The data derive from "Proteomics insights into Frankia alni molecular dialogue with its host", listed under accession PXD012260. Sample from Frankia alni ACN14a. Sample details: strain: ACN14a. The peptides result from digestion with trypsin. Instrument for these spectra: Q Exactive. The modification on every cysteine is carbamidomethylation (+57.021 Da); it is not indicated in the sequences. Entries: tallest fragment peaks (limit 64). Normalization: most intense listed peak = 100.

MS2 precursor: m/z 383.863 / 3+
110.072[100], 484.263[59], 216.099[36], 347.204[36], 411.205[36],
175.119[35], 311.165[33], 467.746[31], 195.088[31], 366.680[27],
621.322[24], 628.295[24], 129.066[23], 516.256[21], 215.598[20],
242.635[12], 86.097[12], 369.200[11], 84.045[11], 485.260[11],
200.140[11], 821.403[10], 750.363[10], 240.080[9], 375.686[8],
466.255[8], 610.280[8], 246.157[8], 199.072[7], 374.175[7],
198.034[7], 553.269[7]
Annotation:
mz,ion
175.119,y1 +R
246.157,y2 +A
347.204,y3 +T
484.263,y4 +H
242.635,y4^2
621.322,y5 +H
311.165,y5^2
750.363,y6 +E
375.686,y6^2
821.403,y7 +A
411.205,y7^2
467.746,y8^2 +L
216.099,b2 +TN
466.255,y4-18
366.680,y6-18^2
516.256,y9-17^2
199.072,b2-17
84.045,imm E-18
86.097,imm L/I
110.072,imm H
Peptide call: TNLAEHHTAR, probability 0.99
Theoretical neutral mass: 1148.5687 Da; Explained intensity: 76%; Cleavages seen: 8 of 9; Organism: Frankia alni; Observed mass: 1148.567 Da